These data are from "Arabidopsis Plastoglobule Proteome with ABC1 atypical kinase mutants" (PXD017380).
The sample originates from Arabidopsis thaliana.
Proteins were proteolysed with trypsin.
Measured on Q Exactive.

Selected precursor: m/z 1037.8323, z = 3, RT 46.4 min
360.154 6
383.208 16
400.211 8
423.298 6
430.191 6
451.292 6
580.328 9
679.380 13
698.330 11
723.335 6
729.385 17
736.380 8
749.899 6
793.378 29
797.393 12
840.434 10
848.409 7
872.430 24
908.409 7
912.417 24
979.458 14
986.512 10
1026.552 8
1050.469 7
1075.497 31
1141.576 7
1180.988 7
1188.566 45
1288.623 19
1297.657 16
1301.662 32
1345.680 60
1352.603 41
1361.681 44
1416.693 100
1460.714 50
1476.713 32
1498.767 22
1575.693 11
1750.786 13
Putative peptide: HFGQEVVDYLIDPFVGGTSAADPDSLSM(+15.99)K (90%)
PTMs: oxidation on M28 | Elemental formula: C138H207N33O47S | Calculated mass: 3110.4543 Da | Precursor mass error: +6.7 ppm | Explained intensity: 47% | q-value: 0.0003 | Observed mass: 3110.475 Da | Order not shown by the fragments: H1-V6, P13-V15, G16-S19, P23-K29
Fragment matches:
698.330 → b(6)+
729.385 → y(7)-CH4SO+
793.378 → y(7)+
797.393 → b(7)+
848.409 → y(17)++
908.409 → y(8)+
912.417 → b(8)+
979.458 → y(9)+
1050.469 → y(10)+
1075.497 → b(9)+
1188.566 → b(10)+
1301.662 → b(11)+
1352.603 → y(14)+
1416.693 → b(12)+